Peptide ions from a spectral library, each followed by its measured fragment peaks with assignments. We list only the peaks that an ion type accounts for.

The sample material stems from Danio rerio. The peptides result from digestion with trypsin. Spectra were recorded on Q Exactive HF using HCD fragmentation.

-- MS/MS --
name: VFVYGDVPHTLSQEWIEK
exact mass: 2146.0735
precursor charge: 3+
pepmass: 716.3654
'110.07': 69 [immonium H]
'120.08': 712 [immonium F]
'129.10': 121 [y1-18]
'130.09': 65 [y1-17]
'136.08': 212 [immonium Y]
'147.11': 178 [y1]
'159.09': 102 [immonium W]
'187.14': 28 [internal TL-28]
'197.13': 50 [internal VP]
'215.14': 77 [internal TL]
'216.10': 33 [internal SQ]
'219.15': 999 [a2]
'235.12': 145 [internal PH]
'243.13': 61 [internal IE]
'247.14': 838 [b2]
'258.15': 93 [y2-18]
'276.16': 140 [y2]
'336.12': 147 [internal YGD]
'346.21': 112 [b3]
'389.24': 64 [y3]
'435.19': 141 [internal VYGD]
'575.32': 57 [y4]
'635.83': 59 [y10^2]
'675.35': 104 [y11-18^2]
'684.35': 391 [y11^2]
'704.36': 34 [y5]
'733.89': 103 [y12^2]
'791.40': 64 [y13^2]
'819.92': 177 [y14^2]
'832.41': 39 [y6]
'892.43': 92 [y15-18^2]
'901.45': 340 [y15^2]
'919.45': 118 [y7]
'942.47': 67 [y16-17^2]
'950.98': 162 [y16^2]
'951.48': 226 [y16^2+i]
'1024.52': 34 [y17^2]
'1025.01': 53 [y17^2+i]
'1032.53': 83 [y8]
'1133.58': 161 [y9]
'1270.63': 60 [y10]
'1367.69': 359 [y11]
Conf.: 99%

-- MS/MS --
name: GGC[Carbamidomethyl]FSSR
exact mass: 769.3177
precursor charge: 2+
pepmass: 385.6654
'112.09': 101 [immonium R-17]
'115.05': 152 [b2]
'120.08': 505 [immonium F]
'133.04': 589 [immonium C(cam)]
'158.09': 188 [y1-17]
'175.12': 762 [y1]
'245.12': 68 [y2-17]
'247.09': 92 [a3]
'262.15': 134 [y2]
'275.08': 183 [b3]
'319.64': 134 [y5-18^2]
'320.13': 65 [y5-17^2]
'328.65': 123 [y5^2]
'332.16': 51 [y3-17]
'349.18': 581 [y3]
'496.25': 999 [y4]
'656.28': 118 [y5]
Conf.: 99%

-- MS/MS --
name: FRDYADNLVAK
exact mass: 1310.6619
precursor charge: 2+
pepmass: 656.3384
'120.08': 110 [immonium F]
'129.10': 526 [y1-18]
'130.09': 265 [y1-17]
'136.08': 84 [immonium Y]
'147.11': 471 [y1]
'185.17': 20 [internal LV-28]
'200.14': 189 [y2-18]
'201.12': 79 [y2-17]
'213.16': 34 [internal LV]
'218.15': 926 [y2]
'228.13': 35 [internal NL]
'230.08': 22 [internal DN]
'287.15': 85 [b2-17]
'301.12': 19 [internal ADN]
'304.18': 54 [b2]
'317.22': 208 [y3]
'327.21': 34 [internal NLV]
'384.67': 36 [b6^2]
'430.30': 28 [y4]
'433.18': 58 [b7-17^2]
'441.69': 175 [b7^2]
'489.72': 78 [b8-17^2]
'498.23': 180 [b8^2]
'539.26': 40 [b9-17^2]
'544.35': 151 [y5]
'547.77': 38 [b9^2]
'647.33': 44 [precursor-18^2]
'647.83': 55 [precursor-17^2]
'653.30': 57 [b5]
'730.41': 28 [y7]
'768.33': 459 [b6]
'865.35': 35 [b7-17]
'882.38': 942 [b7]
'967.47': 340 [a8]
'978.43': 37 [b8-17]
'995.46': 999 [b8]
'1008.50': 64 [y9]
'1066.53': 378 [a9]
'1094.53': 615 [b9]
'1165.57': 309 [b10]
Conf.: 99%

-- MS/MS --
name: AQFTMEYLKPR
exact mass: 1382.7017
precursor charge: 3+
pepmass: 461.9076
'120.08': 999 [immonium F]
'136.08': 987 [immonium Y]
'158.09': 118 [y1-17]
'175.12': 272 [y1]
'183.08': 222 [b2-17]
'200.10': 360 [b2]
'272.17': 225 [y2]
'400.27': 193 [y3]
'592.81': 152 [y9^2]
'676.42': 331 [y5]
'805.46': 278 [y6]
'936.50': 208 [y7]
'1037.54': 156 [y8]
Conf.: 99%

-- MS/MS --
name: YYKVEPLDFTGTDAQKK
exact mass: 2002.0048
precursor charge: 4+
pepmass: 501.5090
'120.08': 579 [immonium F]
'129.10': 529 [y1-18]
'130.09': 90 [y1-17]
'136.08': 999 [immonium Y]
'147.11': 229 [y1]
'275.21': 88 [y2]
'299.14': 247 [a2]
'315.13': 250 [internal DAQ]
'326.17': 117 [internal VEP]
'327.13': 70 [b2]
'390.70': 185 [b6^2]
'415.72': 63 [y8-18^2]
'424.73': 208 [y8^2]
'454.27': 81 [internal KVEP]
'474.30': 121 [y4]
'498.26': 117 [y9^2]
'546.77': 88 [y10-18^2]
'555.78': 181 [y10^2]
'589.32': 330 [y5]
'652.34': 63 [y12-17^2]
'660.85': 92 [y12^2]
'683.34': 202 [b5]
'747.40': 377 [y7]
'830.44': 66 [y8-18]
'848.44': 305 [y8]
Conf.: 99%